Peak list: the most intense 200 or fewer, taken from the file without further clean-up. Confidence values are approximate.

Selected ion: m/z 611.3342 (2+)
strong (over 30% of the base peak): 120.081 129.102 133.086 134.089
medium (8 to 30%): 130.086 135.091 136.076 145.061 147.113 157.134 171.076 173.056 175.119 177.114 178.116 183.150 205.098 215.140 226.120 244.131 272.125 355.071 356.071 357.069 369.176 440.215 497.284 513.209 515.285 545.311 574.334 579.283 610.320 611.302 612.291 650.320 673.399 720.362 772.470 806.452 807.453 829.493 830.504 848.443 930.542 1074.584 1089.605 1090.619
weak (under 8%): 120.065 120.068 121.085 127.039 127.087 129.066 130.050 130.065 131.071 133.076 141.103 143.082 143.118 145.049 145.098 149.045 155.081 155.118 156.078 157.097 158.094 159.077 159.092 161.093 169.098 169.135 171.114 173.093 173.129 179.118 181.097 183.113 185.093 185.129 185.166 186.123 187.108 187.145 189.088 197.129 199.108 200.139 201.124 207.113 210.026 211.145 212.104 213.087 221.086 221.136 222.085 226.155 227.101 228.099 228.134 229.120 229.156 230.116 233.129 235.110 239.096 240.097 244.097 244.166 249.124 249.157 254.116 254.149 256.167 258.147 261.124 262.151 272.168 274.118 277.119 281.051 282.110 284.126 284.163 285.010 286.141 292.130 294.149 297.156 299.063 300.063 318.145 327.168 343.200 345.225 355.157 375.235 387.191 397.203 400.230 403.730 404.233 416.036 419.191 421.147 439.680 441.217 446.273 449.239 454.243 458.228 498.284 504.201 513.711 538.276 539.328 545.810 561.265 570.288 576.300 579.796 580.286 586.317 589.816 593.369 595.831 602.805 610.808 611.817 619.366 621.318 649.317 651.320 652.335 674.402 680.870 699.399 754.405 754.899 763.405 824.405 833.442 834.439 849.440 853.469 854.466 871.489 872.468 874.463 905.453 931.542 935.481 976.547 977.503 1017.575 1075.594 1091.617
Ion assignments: 175.119 is y1 +R, 262.151 is y2 +S, 375.235 is y3 +L, 446.273 is y4 +A, 574.334 is y5 +Q, 673.399 is y6 +V, 772.470 is y7 +V, 829.493 is y8 +G, 930.542 is y9 +T, 1017.575 is y10 +S, 1074.584 is y11 +G, 205.098 is b2 +FG, 292.130 is b3 +S, 158.094 is y1-NH3, 274.118 is b3-H2O, 120.081 is imm(F), 121.085 is imm(F) M+1, 674.402 is y6 M+1, 931.542 is y9 M+1, 1075.594 is y11 M+1
Best match: FGSTGVVQALSR
Est. probability: 99%
PTMs: none
Chemical formula: C53H88N16O17
Calculated mass: 1220.6513 Da
Mass error: +2.1 ppm
Observed mass: 1220.654 Da

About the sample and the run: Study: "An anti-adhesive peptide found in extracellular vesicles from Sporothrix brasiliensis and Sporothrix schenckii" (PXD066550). The biological source of the sample is Sporothrix sp. Digested with trypsin. How were the spectra acquired? On Orbitrap Exploris 480, using HCD.